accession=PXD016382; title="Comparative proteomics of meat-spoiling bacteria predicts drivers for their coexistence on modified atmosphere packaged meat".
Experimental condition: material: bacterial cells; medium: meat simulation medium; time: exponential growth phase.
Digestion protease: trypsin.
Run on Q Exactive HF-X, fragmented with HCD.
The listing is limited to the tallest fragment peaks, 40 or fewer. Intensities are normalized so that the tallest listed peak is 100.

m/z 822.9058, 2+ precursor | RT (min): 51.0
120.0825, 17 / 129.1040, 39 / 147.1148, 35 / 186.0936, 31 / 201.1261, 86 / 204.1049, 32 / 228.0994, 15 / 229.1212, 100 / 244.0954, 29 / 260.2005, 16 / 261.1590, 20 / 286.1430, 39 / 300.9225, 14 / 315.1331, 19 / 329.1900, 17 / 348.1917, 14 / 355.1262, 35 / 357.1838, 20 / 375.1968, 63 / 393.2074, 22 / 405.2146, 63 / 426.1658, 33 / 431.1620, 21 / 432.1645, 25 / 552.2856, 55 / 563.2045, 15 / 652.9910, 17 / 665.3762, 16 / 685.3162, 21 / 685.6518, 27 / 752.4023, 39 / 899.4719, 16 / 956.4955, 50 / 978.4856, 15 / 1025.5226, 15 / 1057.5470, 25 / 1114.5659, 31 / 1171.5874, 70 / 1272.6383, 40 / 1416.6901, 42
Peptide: VEGSTGGTGFSLFGSNK
Est. probability: 0.99
Modifications: none
Chemical formula: C71H109N19O26
Calculated monoisotopic mass: 1643.7791 Da
Mass error: +10.9 ppm
Matched intensity: 61%
Protein: ATP-dependent zinc metalloprotease FtsH (ftsH, A0AAW9K6C1)
Location: 77-93
Precursor neutral mass: 1643.797 Da
Residues whose order the peaks leave open: V1-E2
Peaks accounted for:
120.0825, 17 (immonium F) / 129.1040, 39 (y1-H2O) / 147.1148, 35 (y1) / 186.0936, 31 (?) / 201.1261, 86 (a2) / 204.1049, 32 (?) / 228.0994, 15 (?) / 229.1212, 100 (b2) / 244.0954, 29 (?) / 260.2005, 16 (?) / 261.1590, 20 (y2) / 286.1430, 39 (b3) / 300.9225, 14 (?) / 315.1331, 19 (?) / 329.1900, 17 (?) / 348.1917, 14 (y3) / 355.1262, 35 (?) / 357.1838, 20 (?) / 375.1968, 63 (?) / 393.2074, 22 (?) / 405.2146, 63 (y4) / 426.1658, 33 (?) / 431.1620, 21 (?) / 432.1645, 25 (?) / 552.2856, 55 (y5) / 563.2045, 15 (?) / 652.9910, 17 (?) / 665.3762, 16 (y6) / 685.3162, 21 (?) / 685.6518, 27 (?) / 752.4023, 39 (y7) / 899.4719, 16 (y8) / 956.4955, 50 (y9) / 978.4856, 15 (?) / 1025.5226, 15 (?) / 1057.5470, 25 (y10) / 1114.5659, 31 (y11) / 1171.5874, 70 (y12) / 1272.6383, 40 (y13) / 1416.6901, 42 (y15)